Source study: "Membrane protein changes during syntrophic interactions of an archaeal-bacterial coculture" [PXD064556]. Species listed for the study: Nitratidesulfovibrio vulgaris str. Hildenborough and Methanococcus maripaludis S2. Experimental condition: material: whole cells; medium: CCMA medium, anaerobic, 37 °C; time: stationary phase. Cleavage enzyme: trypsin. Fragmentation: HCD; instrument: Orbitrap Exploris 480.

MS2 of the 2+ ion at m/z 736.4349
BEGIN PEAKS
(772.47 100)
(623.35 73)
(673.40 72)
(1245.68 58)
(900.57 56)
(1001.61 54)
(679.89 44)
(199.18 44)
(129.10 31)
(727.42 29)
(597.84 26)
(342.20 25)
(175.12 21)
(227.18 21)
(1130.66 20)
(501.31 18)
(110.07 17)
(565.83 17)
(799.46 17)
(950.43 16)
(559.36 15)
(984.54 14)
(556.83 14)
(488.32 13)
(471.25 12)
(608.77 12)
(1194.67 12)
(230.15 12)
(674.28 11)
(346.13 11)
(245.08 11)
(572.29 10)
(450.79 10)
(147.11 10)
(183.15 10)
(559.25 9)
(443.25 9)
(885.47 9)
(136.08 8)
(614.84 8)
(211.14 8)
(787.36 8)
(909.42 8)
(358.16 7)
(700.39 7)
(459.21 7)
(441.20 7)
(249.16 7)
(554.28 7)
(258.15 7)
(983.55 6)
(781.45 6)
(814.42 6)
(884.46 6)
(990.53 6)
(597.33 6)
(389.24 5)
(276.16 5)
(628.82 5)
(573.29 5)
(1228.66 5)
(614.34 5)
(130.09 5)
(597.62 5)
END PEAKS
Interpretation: LLDETKVNASLIR (secure)
Elemental formula: C64H114N18O21
Monoisotopic mass: 1470.8406 Da
Mass error: +9.9 ppm
Intensity explained: 76%
Bond coverage: 10 of 12
Protein: Phosphoenolpyruvate synthase (DVU_1833, Q72B07)
Organism: Nitratidesulfovibrio vulgaris
Peak identities:
BEGIN PEAKS
(772.47 100) <y7>
(623.35 73) <y11^2>
(673.40 72) <y6>
(1245.68 58) <y11>
(900.57 56) <y8>
(1001.61 54) <y9>
(679.89 44) <y12^2>
(199.18 44) <a2>
(129.10 31) <n/a>
(727.42 29) <p-H2O^2>
(597.84 26) <n/a>
(342.20 25) <b3>
(175.12 21) <y1>
(227.18 21) <b2>
(1130.66 20) <y10>
(501.31 18) <y9^2>
(110.07 17) <n/a>
(565.83 17) <y10^2>
(799.46 17) <b7>
(950.43 16) <n/a>
(559.36 15) <y5>
(984.54 14) <b9>
(556.83 14) <y10-H2O^2>
(488.32 13) <y4>
(471.25 12) <b4>
(608.77 12) <n/a>
(1194.67 12) <n/a>
(230.15 12) <int TK>
(674.28 11) <n/a>
(346.13 11) <int DET>
(245.08 11) <int DE>
(572.29 10) <b5>
(450.79 10) <y8^2>
(147.11 10) <n/a>
(183.15 10) <n/a>
(559.25 9) <n/a>
(443.25 9) <a4>
(885.47 9) <n/a>
(136.08 8) <n/a>
(614.84 8) <y11-NH3^2>
(211.14 8) <n/a>
(787.36 8) <n/a>
(909.42 8) <n/a>
(358.16 7) <int LDE>
(700.39 7) <b6>
(459.21 7) <int LDET>
(441.20 7) <n/a>
(249.16 7) <n/a>
(554.28 7) <b5-H2O>
(258.15 7) <n/a>
(983.55 6) <n/a>
(781.45 6) <b7-H2O>
(814.42 6) <n/a>
(884.46 6) <n/a>
(990.53 6) <n/a>
(597.33 6) <n/a>
(389.24 5) <n/a>
(276.16 5) <n/a>
(628.82 5) <n/a>
(573.29 5) <n/a>
(1228.66 5) <y11-NH3>
(614.34 5) <y11-H2O^2>
(130.09 5) <n/a>
(597.62 5) <n/a>
END PEAKS